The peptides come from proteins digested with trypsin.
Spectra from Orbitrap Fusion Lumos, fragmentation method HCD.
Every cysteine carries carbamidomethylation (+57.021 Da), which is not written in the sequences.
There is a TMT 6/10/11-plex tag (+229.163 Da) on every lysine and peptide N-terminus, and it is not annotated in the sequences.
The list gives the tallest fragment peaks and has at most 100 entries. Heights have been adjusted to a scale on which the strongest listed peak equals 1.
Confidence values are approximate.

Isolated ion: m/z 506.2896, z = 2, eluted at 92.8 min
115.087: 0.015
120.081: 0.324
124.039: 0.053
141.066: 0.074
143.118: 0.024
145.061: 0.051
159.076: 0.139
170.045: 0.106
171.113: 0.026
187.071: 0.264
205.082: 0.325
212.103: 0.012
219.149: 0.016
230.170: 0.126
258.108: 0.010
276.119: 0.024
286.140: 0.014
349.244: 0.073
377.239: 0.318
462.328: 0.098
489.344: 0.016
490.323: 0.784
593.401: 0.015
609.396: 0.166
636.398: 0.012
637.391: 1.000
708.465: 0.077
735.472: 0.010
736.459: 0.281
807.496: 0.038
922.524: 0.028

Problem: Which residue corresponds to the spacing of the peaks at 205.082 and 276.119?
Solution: The match is alanine (A): gap 71.037, residue mass 71.037.

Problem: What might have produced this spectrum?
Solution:
  FLFVADA [0.99]

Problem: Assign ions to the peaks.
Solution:
120.081: F immonium
143.118: internal VA-CO
171.113: internal VA
187.071: y2-H2O
205.082: y2
230.170: tag ion
258.108: y3-H2O
276.119: y3
286.140: internal VAD
349.244: a1
377.239: b1
462.328: a2
490.323: b2
609.396: a3
637.391: b3
708.465: a4
736.459: b4
807.496: b5
922.524: b6

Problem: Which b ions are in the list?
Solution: b1, b2, b3, b4, b5 and b6.

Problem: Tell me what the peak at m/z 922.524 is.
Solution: The peak at m/z 922.524 belongs to b6, i.e. the first 6 residues (FLFVAD), charge 1+.

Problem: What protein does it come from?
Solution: Ribulose bisphosphate carboxylase large chain (cbbL, Q31NB3), residues 215 to 221.

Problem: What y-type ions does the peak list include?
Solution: y2 and y3.